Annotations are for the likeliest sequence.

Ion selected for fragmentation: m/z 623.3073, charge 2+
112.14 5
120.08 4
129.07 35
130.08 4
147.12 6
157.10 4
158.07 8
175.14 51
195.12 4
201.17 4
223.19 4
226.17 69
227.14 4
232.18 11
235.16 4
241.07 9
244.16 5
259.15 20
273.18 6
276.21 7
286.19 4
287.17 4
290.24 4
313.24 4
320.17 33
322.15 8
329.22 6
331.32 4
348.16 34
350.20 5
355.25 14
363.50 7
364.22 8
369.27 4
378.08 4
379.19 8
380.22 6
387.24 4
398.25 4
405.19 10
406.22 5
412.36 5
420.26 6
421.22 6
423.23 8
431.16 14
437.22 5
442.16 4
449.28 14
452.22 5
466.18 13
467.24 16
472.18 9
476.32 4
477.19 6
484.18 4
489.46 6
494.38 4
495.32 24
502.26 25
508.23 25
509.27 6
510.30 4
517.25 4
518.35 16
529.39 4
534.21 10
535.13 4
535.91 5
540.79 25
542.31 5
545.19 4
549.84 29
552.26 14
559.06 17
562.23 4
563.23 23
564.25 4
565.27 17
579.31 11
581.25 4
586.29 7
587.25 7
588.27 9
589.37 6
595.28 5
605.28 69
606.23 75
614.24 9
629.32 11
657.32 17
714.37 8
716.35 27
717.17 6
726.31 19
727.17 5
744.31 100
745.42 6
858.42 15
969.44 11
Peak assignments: 405.19 [y(3) +KEE] | 502.26 [y(4) +P] | 244.16 [b(2) +SR] | 472.18 [b(4) +VE] | 586.29 [b(5) +N] | 657.32 [b(6) +A] | 744.31 [b(7) +S] | 969.44 [b(9) +PK] | 259.15 [y(2)-H2O] | 387.24 [y(3)-H2O] | 226.17 [b(2)-H2O] | 726.31 [b(7)-H2O] | 614.24 [parent-H2O^2] | 727.17 [b(7)-H2O M+1] | 745.42 [b(7) M+1]
Suggested sequence: SRVENASPKEE
Estimated confidence: near certain, 99%
PTMs: none
Formula: C50H84N16O21
Calculated mass: 1244.5997 Da
Mass error: +0.3 ppm
Share of listed intensity explained: 25%
Backbone bonds with an ion: 7 of 10
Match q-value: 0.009
Residues whose order the peaks leave open: S1-R2, V3-E4

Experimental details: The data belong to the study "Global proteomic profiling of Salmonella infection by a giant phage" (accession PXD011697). Species sampled: Salmonella phage SPN3US. Sample conditions: material: cells; medium: M9CA medium with glucose. Digested with trypsin. Measurements were performed with Orbitrap Fusion Lumos as the instrument. Expect fragment mass errors of up to 0.5 m/z.